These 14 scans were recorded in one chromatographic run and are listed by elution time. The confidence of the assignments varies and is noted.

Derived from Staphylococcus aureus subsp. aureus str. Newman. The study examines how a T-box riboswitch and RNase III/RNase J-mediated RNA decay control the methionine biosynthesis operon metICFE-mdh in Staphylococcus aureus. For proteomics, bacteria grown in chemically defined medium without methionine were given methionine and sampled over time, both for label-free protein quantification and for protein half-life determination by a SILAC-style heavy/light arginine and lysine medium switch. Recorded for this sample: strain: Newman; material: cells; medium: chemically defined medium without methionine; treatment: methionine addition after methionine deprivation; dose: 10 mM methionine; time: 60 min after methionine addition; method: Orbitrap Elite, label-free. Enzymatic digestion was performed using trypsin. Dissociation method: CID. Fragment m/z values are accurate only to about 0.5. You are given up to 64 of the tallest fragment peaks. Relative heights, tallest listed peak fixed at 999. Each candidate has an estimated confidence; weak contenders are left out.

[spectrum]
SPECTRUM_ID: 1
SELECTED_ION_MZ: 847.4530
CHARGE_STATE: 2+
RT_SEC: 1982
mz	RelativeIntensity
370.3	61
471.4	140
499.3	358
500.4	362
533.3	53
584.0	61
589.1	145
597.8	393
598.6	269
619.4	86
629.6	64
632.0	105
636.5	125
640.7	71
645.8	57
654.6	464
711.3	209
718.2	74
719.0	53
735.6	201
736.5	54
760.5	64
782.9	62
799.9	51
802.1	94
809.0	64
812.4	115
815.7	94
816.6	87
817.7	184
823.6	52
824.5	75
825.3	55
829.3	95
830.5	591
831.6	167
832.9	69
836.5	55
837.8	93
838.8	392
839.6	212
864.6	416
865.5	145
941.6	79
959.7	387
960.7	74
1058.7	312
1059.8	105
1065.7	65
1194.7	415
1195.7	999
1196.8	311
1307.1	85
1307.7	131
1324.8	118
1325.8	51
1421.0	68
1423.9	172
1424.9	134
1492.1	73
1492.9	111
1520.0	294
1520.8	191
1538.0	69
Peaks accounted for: 370.3 -> b3+; 471.4 -> a4+; 499.3 -> b4+; 500.4 -> y4+; 533.3 -> b9++; 619.4 -> b5-NH3+; 629.6 -> y5+; 636.5 -> b5+; 654.6 -> b11++; 711.3 -> b12++; 735.6 -> b6+; 736.5 -> b6+ M+1; 760.5 -> b13++; 830.5 -> y7+; 831.6 -> y7+ M+1; 836.5 -> a7+; 838.8 -> prec-H2O++; 864.6 -> b7+; 865.5 -> b7+ M+1; 941.6 -> y8-H2O+; 959.7 -> y8+; 960.7 -> y8+ M+1; 1058.7 -> y9+; 1059.8 -> y9+ M+1; 1065.7 -> b9+; 1194.7 -> b10+; 1195.7 -> y10+; 1196.8 -> y10+ M+1; 1307.7 -> b11+; 1324.8 -> y11+; 1325.8 -> y11+ M+1; 1421.0 -> b12+; 1423.9 -> y12+; 1424.9 -> y12+ M+1; 1520.0 -> b13+; 1520.8 -> b13+ M+1
Peptide call: [Carbamidomethyl]-GRVEHVESNEILVR 0.60

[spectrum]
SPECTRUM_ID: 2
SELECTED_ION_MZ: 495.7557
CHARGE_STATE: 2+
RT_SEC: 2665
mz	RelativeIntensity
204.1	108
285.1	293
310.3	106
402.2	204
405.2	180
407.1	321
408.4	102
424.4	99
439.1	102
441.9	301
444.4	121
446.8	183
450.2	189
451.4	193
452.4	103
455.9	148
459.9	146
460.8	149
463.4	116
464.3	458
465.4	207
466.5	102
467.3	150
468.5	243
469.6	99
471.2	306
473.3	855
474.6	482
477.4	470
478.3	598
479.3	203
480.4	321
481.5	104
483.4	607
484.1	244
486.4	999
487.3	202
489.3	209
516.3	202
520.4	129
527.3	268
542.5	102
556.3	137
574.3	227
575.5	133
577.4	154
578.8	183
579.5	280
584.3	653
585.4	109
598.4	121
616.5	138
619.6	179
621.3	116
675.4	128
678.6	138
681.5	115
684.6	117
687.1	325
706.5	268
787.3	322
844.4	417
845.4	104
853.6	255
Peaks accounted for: 285.1 -> b2+; 310.3 -> y2+; 407.1 -> y3+; 471.2 -> b3+; 486.4 -> prec-H2O++; 520.4 -> y4+; 584.3 -> b4+; 585.4 -> b4+ M+1; 681.5 -> b5+; 706.5 -> y5+; 844.4 -> b6+; 845.4 -> b6+ M+1; 853.6 -> y6+
Peptide call: HFE[Carbamidomethyl]IPYK 0.90
Modifications: carbamidomethylation on E3
Formula: C48H67N11O12
Share of listed intensity explained: 27%
Bonds covered: 6 of 6
From protein: Probable glycine dehydrogenase (decarboxylating) subunit 2 (gcvPB, A6QH79)
Species: Staphylococcus aureus

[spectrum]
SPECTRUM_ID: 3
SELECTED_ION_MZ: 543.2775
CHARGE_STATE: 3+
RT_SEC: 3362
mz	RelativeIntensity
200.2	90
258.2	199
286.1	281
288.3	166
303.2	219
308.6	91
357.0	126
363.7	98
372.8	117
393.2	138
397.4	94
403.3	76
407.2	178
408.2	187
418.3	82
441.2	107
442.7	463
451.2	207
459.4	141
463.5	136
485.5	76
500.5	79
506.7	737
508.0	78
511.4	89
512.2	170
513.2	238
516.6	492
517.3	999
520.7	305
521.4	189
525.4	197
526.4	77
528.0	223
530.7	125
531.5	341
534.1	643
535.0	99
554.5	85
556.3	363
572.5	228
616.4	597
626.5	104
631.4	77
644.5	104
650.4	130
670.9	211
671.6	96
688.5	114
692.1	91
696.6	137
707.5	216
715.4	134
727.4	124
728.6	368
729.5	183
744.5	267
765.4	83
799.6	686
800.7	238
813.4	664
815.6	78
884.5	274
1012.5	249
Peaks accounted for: 288.3 -> y2+; 372.8 -> y6++; 403.3 -> y3+; 407.2 -> b7++; 408.2 -> y7++; 442.7 -> b8++; 506.7 -> b9++; 517.3 -> y4+; 556.3 -> b10++; 616.4 -> y5+; 650.4 -> b6+; 670.9 -> b12++; 727.4 -> b13++ or y6-NH3+; 744.5 -> y6+; 813.4 -> b7+; 815.6 -> y7+; 884.5 -> b8+; 1012.5 -> b9+
Peptide call: AVH[Carbamidomethyl]DLGYAQVNDIR 0.55 / [Carbamidomethyl]-AVHDLGYAQVNDIR 0.10 / AVHD[Carbamidomethyl]LGYAQVNDIR 0.10
Localization is not certain.

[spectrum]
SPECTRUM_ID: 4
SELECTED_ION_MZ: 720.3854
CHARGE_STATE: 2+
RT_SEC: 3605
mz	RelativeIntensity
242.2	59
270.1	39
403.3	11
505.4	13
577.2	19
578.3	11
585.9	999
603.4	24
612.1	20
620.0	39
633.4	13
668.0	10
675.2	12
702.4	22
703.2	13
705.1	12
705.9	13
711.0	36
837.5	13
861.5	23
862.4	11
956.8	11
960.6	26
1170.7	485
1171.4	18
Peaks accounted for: 242.2 -> a2+; 270.1 -> b2+; 403.3 -> y3+; 585.9 -> y11++; 603.4 -> y5+; 837.5 -> b8+; 1170.7 -> y11+
Peptide call: [Carbamidomethyl]-LVPGEGNITVNNR 0.40

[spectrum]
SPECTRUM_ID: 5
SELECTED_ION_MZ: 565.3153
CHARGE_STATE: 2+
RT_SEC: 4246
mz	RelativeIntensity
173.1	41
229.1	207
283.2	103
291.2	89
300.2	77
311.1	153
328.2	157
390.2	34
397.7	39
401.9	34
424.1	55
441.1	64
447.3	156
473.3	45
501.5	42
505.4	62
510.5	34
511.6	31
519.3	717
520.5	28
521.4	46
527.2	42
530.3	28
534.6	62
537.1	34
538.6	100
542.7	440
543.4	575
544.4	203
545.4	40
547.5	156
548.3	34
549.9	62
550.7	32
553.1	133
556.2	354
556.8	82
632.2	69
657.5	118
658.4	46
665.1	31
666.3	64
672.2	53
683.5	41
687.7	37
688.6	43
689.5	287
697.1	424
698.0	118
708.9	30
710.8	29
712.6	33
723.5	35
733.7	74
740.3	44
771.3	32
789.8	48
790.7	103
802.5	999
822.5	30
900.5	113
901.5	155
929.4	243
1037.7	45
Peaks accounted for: 229.1 -> b2+; 291.2 -> y3+; 300.2 -> a3+; 311.1 -> b3-NH3+; 328.2 -> b3+; 390.2 -> y4+; 401.9 -> y8++; 447.3 -> y5+; 543.4 -> y6-NH3+; 544.4 -> y6-NH3+ M+1; 556.2 -> prec-H2O++; 666.3 -> b6-NH3+; 683.5 -> b6+; 689.5 -> y7+; 723.5 -> b7-NH3+; 802.5 -> y8+; 822.5 -> b8-NH3+; 901.5 -> y9+
Peptide call: [Carbamidomethyl]-NGVIELGVGSK 0.25

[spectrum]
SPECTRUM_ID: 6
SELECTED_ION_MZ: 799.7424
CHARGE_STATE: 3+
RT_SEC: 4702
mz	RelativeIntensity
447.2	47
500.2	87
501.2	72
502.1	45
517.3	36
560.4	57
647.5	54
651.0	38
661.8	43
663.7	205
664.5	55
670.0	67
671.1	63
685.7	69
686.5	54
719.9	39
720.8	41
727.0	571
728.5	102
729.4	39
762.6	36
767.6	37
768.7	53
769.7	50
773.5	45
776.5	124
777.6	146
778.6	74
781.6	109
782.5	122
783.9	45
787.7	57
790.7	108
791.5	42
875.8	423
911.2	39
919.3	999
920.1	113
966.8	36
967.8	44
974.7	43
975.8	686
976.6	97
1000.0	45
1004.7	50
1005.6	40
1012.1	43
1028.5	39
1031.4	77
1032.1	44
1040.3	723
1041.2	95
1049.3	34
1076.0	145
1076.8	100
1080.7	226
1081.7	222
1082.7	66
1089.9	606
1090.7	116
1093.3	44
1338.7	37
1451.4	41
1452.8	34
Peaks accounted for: 447.2 -> b4+; 560.4 -> b5+; 647.5 -> b6+; 727.0 -> y20+++; 762.6 -> y14++; 875.8 -> y16++; 919.3 -> y17++; 975.8 -> y18++ or b18++; 1040.3 -> y19++; 1076.0 -> b20++; 1080.7 -> y20-H2O++; 1089.9 -> y20++
Peptide call: AFVEISPELAEDRGIHEGAEVK as its M+1 isotope 0.99
Modifications: none
Formula: C105H166N28O36
Share of listed intensity explained: 56%
Bonds covered: 7 of 21
From protein: Putative formate dehydrogenase SAV2309 (SAV2309, Q931G2)
Species: Staphylococcus aureus

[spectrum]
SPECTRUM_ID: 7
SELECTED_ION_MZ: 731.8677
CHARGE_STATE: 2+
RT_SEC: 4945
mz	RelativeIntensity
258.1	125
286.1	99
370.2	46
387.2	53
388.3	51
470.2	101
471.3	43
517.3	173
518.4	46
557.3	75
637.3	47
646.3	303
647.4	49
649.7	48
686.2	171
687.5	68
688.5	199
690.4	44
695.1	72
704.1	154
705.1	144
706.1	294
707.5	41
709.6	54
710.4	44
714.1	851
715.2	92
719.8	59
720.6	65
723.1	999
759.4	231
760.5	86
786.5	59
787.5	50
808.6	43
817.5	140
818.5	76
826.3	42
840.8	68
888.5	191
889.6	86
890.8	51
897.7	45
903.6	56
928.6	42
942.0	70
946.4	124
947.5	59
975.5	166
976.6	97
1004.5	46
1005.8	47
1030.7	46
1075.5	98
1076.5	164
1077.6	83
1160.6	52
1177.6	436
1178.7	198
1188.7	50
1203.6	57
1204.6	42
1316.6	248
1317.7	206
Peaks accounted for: 258.1 -> a2+; 286.1 -> b2+; 387.2 -> b3+; 388.3 -> y3+; 470.2 -> b4-H2O+; 471.3 -> b4-H2O+ M+1; 517.3 -> y4+; 518.4 -> y4+ M+1; 557.3 -> b5-H2O+; 646.3 -> y5+; 647.4 -> y5+ M+1; 686.2 -> b6-H2O+; 723.1 -> prec-H2O++; 759.4 -> y6+; 760.5 -> y6+ M+1; 817.5 -> b7+; 818.5 -> b7+ M+1; 888.5 -> y7+; 889.6 -> y7+ M+1; 946.4 -> b8+; 947.5 -> b8+ M+1; 975.5 -> y8+; 976.6 -> y8+ M+1; 1075.5 -> b9+; 1076.5 -> y9+; 1077.6 -> y9+ M+1; 1160.6 -> y10-NH3+; 1177.6 -> y10+; 1178.7 -> y10+ M+1; 1203.6 -> b10+; 1204.6 -> b10+ M+1; 1316.6 -> b11+; 1317.7 -> b11+ M+1
Peptide call: [Carbamidomethyl]-DLTTSEIEEQIK 0.70

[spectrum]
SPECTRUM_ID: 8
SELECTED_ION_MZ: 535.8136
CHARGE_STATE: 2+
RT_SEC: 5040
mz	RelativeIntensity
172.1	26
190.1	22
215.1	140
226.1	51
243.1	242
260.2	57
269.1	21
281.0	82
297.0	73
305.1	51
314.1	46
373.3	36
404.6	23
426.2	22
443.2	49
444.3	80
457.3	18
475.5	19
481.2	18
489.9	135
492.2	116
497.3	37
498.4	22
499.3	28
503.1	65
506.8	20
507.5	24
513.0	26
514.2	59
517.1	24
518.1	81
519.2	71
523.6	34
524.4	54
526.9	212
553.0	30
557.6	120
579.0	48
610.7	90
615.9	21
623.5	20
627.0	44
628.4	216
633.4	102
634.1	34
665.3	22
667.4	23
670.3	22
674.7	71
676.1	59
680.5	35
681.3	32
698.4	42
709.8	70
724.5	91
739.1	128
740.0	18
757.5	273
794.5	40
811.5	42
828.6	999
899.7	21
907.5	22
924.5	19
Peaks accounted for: 172.1 -> b1+; 215.1 -> a2+; 226.1 -> b2-NH3+; 243.1 -> b2+; 260.2 -> y2+; 297.0 -> b3-NH3+; 373.3 -> y3+; 443.2 -> b4+; 444.3 -> y4+; 514.2 -> b5+; 526.9 -> prec-H2O++; 557.6 -> y5+; 628.4 -> y6+; 670.3 -> a7+; 698.4 -> b7+; 757.5 -> y7+; 794.5 -> b8-NH3+; 828.6 -> y8+; 907.5 -> b9-NH3+; 924.5 -> b9+
Peptide call: [Carbamidomethyl]-NAAEAIAILK 0.75

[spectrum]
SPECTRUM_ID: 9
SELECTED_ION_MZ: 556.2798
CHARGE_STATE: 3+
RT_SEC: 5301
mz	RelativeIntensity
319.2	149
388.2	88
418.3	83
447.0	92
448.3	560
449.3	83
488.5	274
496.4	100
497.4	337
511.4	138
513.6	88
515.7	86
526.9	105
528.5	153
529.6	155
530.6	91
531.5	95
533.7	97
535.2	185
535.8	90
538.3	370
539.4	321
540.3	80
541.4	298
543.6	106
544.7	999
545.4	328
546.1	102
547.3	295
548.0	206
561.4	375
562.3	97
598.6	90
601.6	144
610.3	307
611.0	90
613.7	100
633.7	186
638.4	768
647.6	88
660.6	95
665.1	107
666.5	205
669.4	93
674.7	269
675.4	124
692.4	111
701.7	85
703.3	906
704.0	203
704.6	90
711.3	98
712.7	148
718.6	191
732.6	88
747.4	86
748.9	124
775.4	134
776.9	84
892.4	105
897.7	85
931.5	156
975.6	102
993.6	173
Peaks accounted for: 319.2 -> y3+; 388.2 -> y7++; 447.0 -> b7++; 448.3 -> y4+; 449.3 -> y4+ M+1; 497.4 -> b8++; 561.4 -> y5+; 562.3 -> y5+ M+1; 610.3 -> b10++; 712.7 -> y12++; 718.6 -> b12++; 892.4 -> b7+; 993.6 -> b8+
Peptide call: [Carbamidomethyl]-VSKEDFETILESGR 0.50 / VSK[Carbamidomethyl]EDFETILESGR 0.05
Localization is not certain.

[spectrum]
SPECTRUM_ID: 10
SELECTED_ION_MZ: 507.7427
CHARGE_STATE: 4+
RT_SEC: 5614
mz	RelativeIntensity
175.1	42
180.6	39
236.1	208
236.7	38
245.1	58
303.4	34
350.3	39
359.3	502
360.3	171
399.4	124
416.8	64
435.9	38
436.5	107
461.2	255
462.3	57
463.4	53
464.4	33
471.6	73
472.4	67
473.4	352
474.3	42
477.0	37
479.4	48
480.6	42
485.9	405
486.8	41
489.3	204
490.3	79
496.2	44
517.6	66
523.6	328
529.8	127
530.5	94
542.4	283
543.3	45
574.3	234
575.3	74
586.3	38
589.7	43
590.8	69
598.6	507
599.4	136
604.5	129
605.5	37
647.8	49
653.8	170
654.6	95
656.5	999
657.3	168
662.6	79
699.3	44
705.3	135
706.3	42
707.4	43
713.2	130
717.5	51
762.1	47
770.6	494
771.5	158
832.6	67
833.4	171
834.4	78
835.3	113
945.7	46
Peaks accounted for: 175.1 -> y1+; 359.3 -> y6++; 360.3 -> y3+; 399.4 -> y10+++; 416.8 -> y7++; 461.2 -> b4+; 462.3 -> b4+ M+1; 473.4 -> y8++; 485.9 -> b8++; 489.3 -> y4+; 490.3 -> y4+ M+1; 523.6 -> y13+++; 529.8 -> y9++; 542.4 -> b9++; 574.3 -> b5+; 575.3 -> b5+ M+1; 586.3 -> y5-H2O+; 598.6 -> y10++; 604.5 -> y5+; 605.5 -> y5+ M+1; 656.5 -> b11++; 662.6 -> y11++; 705.3 -> b6+; 706.3 -> b6+ M+1; 713.2 -> b12++; 717.5 -> y6+; 770.6 -> b13++; 832.6 -> y7+; 833.4 -> b7+; 834.4 -> b7+ M+1; 835.3 -> b14++; 945.7 -> y8+
Peptide call: M[Oxidation]ESD[Dehydrated]LMQHIIDLDEGKR 0.30 / M[Oxidation]E[Dehydrated]SDLMQHIIDLDEGKR 0.30 / M[Oxidation]ES[Dehydrated]DLMQHIIDLDEGKR 0.25
Localization is not certain.
From protein: Phosphoribosylamine--glycine ligase (purD, P65895)
Species: Staphylococcus aureus

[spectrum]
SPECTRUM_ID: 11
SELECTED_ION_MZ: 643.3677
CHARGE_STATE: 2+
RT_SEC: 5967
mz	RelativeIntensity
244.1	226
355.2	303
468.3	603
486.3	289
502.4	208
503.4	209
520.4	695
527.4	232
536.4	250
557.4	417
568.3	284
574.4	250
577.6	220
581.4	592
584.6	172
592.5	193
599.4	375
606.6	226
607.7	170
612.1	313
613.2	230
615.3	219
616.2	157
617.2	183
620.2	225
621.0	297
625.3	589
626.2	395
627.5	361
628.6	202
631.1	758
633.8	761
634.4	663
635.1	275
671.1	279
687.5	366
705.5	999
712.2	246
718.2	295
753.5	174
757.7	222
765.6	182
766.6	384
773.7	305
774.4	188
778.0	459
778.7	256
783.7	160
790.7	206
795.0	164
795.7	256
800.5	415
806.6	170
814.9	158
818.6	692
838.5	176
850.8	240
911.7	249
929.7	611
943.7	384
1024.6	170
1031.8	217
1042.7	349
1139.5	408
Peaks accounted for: 244.1 -> b2+; 468.3 -> b4-H2O+; 486.3 -> b4+; 503.4 -> y4+; 557.4 -> y10++; 574.4 -> y5+; 581.4 -> b5-H2O+; 599.4 -> b5+; 634.4 -> prec-H2O++; 687.5 -> y6+; 800.5 -> y7+; 911.7 -> y8-H2O+; 929.7 -> y8+; 1042.7 -> y9+
Peptide call: D[Carbamidomethyl]AIELIADKIK 0.20 / [Carbamidomethyl]-DAIELIADKIK 0.20
Localization is not certain.

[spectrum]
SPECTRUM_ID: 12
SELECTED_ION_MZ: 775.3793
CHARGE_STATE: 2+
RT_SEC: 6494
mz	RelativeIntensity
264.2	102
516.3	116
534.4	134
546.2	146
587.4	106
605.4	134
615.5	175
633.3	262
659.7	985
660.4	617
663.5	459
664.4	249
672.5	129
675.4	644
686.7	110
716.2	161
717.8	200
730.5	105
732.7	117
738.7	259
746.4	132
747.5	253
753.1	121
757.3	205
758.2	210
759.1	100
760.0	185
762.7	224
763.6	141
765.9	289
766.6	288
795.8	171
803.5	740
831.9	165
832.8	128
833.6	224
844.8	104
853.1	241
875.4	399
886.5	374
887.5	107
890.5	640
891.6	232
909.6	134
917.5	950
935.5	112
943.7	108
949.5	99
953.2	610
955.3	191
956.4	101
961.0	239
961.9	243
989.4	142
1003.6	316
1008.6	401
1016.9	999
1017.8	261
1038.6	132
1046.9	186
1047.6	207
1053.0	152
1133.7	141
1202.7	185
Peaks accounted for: 546.2 -> b5+; 663.5 -> y6+; 664.4 -> y6+ M+1; 765.9 -> prec-H2O++; 833.6 -> y8+; 886.5 -> b9+; 887.5 -> b9+ M+1; 890.5 -> y9+; 891.6 -> y9+ M+1; 1003.6 -> y10+; 1133.7 -> y11-NH3+
Peptide call: DDPAM[Oxidation]IGGIGFLNGR as its M+1 isotope 0.50

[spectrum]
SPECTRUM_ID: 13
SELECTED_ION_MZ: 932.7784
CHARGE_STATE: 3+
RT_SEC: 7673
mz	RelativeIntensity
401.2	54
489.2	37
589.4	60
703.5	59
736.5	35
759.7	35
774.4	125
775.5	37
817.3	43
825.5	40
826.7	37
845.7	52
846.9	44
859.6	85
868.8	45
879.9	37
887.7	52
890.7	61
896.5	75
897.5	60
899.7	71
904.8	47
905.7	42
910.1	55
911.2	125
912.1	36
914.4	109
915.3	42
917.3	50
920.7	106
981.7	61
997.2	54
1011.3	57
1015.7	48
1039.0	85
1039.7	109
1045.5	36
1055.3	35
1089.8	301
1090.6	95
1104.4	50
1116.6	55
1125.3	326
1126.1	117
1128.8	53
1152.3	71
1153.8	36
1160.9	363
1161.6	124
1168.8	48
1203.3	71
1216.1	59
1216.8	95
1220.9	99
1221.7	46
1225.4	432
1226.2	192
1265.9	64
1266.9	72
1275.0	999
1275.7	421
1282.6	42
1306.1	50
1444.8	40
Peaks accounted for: 489.2 -> y4+; 703.5 -> y6+; 774.4 -> y7+; 775.5 -> y7+ M+1; 859.6 -> y15++; 887.7 -> y8+; 981.7 -> y17++; 1015.7 -> y9+; 1039.0 -> y18++; 1089.8 -> y19++; 1125.3 -> y20++; 1153.8 -> b21++; 1160.9 -> y21++; 1203.3 -> b22++; 1225.4 -> y22++; 1275.0 -> y23++
Peptide call: VM[Oxidation]VEAATDEDAERFAQQIADVVQDK as its M+2 isotope 0.50 / VM[Oxidation]VEAATDEDAERFAQ[Deamidated]QIADVVQDK as its M+1 isotope 0.45
Either deamidation, or the instrument picked a heavier isotope.
From protein: Phosphoglucosamine mutase (glmM, A6QJ02)
Species: Staphylococcus aureus

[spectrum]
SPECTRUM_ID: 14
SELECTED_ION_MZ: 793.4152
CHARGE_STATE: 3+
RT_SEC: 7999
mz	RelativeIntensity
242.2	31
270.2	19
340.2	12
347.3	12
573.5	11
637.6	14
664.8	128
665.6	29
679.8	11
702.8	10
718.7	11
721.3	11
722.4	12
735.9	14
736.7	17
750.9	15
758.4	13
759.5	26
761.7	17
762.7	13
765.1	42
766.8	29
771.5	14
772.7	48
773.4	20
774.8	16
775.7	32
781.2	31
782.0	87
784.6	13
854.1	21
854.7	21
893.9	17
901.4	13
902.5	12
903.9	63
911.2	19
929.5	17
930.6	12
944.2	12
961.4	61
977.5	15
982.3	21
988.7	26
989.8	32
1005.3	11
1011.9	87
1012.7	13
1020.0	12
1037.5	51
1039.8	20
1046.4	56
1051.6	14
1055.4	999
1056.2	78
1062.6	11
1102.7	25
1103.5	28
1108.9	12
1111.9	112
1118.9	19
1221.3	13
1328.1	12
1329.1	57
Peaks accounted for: 854.1 -> y14++; 903.9 -> y15++; 961.4 -> y16++; 1011.9 -> y17++; 1055.4 -> y18++; 1102.7 -> y19-H2O++; 1111.9 -> y19++
Peptide call: [Carbamidomethyl]-VLSTDVTNSHDINELYLFLK 0.70 / TAYSQAVNAAATILNKTSGGNTPK 0.05
The fragments do not clearly separate these candidates.